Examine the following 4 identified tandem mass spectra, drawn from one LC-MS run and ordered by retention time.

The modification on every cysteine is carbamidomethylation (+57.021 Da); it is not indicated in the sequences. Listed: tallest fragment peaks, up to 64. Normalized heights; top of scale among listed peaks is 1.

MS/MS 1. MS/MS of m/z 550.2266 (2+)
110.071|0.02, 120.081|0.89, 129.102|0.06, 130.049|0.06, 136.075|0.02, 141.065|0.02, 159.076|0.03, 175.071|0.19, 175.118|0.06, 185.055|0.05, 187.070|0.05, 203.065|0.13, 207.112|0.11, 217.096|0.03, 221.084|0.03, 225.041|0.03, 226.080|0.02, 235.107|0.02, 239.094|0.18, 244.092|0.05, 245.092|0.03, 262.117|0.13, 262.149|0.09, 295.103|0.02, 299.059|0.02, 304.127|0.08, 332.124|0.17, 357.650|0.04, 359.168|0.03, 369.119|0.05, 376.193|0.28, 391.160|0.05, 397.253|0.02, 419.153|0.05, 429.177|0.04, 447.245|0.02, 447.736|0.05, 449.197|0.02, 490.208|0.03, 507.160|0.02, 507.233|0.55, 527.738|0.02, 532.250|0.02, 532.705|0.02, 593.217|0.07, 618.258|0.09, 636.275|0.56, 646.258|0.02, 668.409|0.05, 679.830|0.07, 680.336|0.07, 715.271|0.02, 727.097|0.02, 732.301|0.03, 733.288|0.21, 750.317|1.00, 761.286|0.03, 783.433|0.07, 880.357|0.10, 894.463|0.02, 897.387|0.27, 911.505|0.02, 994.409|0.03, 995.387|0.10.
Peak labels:
120.081: imm(F)
175.071: a2
175.118: y1
185.055: b2-H2O
203.065: b2
207.112: internal SF-CO
217.096: internal SF-H2O
226.080: internal NE-H2O
235.107: internal SF
244.092: internal NE
262.117: internal FN
262.149: y2
332.124: b3-H2O
359.168: y3-NH3
376.193: y3
391.160: internal FNE
449.197: y7++
490.208: y4-NH3
507.233: y4
593.217: b5
618.258: y5-H2O
636.275: y5
732.301: y6-H2O
733.288: y6-NH3
750.317: y6
880.357: y7-NH3
897.387: y7
Sequences that fit: {"DSFNEMNSR": "99%"}
Chemical formula: C43H66N14O18S
Theoretical neutral mass: 1098.4400 Da
Protein: Armadillo repeat-containing protein 1 (ARMC1, Q9NVT9)
Location: 119-127

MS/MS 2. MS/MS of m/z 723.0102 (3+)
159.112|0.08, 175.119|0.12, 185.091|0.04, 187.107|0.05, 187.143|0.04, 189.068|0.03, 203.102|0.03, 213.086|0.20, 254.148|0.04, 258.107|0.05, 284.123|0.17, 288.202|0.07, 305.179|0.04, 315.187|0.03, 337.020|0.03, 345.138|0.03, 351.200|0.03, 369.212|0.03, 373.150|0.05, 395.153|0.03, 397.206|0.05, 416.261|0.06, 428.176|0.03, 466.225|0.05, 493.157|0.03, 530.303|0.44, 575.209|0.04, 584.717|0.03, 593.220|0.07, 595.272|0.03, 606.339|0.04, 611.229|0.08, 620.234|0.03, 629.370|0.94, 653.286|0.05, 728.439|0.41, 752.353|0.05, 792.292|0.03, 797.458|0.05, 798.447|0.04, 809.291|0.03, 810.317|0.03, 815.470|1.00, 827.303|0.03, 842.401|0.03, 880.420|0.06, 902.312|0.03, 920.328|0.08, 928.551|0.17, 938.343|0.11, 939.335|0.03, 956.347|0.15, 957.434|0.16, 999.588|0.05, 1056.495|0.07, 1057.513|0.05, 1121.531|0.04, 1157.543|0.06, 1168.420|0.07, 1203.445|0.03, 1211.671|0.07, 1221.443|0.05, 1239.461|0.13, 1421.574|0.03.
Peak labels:
159.112: internal SV-CO
175.119: y1
185.091: internal PD-CO
187.107: internal SV
213.086: internal PD
258.107: b3-H2O
284.123: internal PDA
288.202: y2
315.187: y5++
345.138: b4-H2O
397.206: internal PDAL
416.261: y3
493.157: internal M[Oxidation]SEE
530.303: y4
593.220: b6-H2O
606.339: y11++
611.229: b6
629.370: y5
728.439: y6
797.458: y7-H2O
798.447: y7-NH3
809.291: b8-H2O
815.470: y7
827.303: b8
928.551: y8
938.343: b9-H2O
956.347: b9
999.588: y9
1168.420: b11
1211.671: y11
1221.443: b12-H2O
1239.461: b12
1421.574: b14-H2O
Sequences that fit: {"SSTSTM[Oxidation]SEEPDALSVVNQLR": "99%"}
Chemical formula: C87H147N25O37S
Theoretical neutral mass: 2166.0110 Da
Protein: Armadillo repeat-containing protein 1 (ARMC1, Q9NVT9)
Location: 3-22

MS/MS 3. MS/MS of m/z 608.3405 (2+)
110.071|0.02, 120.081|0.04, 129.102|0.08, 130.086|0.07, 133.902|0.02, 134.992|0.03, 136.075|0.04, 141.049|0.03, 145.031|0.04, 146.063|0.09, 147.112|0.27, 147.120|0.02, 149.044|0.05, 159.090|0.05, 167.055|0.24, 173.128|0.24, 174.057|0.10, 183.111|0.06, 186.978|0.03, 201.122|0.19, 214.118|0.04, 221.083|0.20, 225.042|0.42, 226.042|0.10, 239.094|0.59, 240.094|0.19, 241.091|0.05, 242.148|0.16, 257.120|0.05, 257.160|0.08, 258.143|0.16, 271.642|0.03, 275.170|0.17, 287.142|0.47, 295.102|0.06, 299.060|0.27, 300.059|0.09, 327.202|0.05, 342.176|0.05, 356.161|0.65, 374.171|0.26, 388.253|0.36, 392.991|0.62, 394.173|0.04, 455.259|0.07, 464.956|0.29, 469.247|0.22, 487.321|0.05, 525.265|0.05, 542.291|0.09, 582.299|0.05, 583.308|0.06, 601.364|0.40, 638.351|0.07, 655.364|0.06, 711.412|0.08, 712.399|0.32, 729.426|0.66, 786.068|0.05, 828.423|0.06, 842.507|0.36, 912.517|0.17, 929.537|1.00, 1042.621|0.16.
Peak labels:
129.102: y1-H2O
130.086: y1-NH3
146.063: a1
147.112: y1
173.128: internal LS-CO
174.057: b1
183.111: internal LS-H2O
201.122: internal LS
214.118: internal NV
242.148: internal LQ
257.160: y2-H2O
258.143: y2-NH3
275.170: y2
287.142: b2
327.202: internal NVI
342.176: internal QNV
356.161: b3-H2O
374.171: b3
388.253: y3
455.259: internal LQNV
469.247: b4-H2O
487.321: y4
601.364: y5
712.399: y6-NH3
729.426: y6
828.423: b7
842.507: y7
912.517: y8-NH3
929.537: y8
1042.621: y9
Sequences that fit: {"[Acetyl]-MLSLQNVIQK": "99%"}
Chemical formula: C53H94N14O16S
Theoretical neutral mass: 1214.6693 Da
Protein: Armadillo repeat-containing protein 1 (ARMC1, Q9NVT9)
Location: 83-92

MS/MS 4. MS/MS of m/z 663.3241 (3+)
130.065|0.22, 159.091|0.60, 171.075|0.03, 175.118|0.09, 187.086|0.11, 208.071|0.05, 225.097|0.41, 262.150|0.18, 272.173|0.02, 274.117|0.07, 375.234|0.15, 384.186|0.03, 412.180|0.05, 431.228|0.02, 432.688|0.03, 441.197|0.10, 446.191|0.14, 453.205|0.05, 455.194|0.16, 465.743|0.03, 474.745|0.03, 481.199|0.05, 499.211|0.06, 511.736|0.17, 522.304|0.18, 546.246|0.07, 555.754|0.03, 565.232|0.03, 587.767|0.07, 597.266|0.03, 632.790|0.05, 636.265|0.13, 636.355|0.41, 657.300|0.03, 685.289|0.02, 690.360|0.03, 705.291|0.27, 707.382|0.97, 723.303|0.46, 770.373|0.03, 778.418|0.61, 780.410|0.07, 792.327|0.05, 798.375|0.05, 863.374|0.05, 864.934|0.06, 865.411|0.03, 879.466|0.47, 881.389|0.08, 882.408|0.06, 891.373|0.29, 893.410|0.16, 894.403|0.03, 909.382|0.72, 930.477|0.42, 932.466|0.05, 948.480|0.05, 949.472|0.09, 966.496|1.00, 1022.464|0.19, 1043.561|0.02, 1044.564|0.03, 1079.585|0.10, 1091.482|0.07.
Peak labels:
159.091: imm(W)
175.118: y1
225.097: b2
262.150: y2
274.117: b6-H2O++
375.234: y3
412.180: internal PEGGA
431.228: y8-H2O++
446.191: b9-H2O++
455.194: b9++
474.745: y9-H2O++
499.211: internal PEGGAS
511.736: b10++
522.304: y4
546.246: b11-H2O++
565.232: b6
690.360: y6-NH3
705.291: b8-H2O
707.382: y6
723.303: b8
778.418: y7
879.466: y8
881.389: a9
891.373: b9-H2O
909.382: b9
948.480: y9-H2O
949.472: y9-NH3
966.496: y9
1022.464: b10
1079.585: y10
1091.482: b11-H2O
Sequences that fit: {"SHPEGGASWLSTAANFLSR": "99%"}
Chemical formula: C87H130N26O28
Theoretical neutral mass: 1986.9548 Da
Protein: Armadillo repeat-containing protein 1 (ARMC1, Q9NVT9)
Location: 260-278

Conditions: organism=Homo sapiens. Method used for fragmentation: HCD.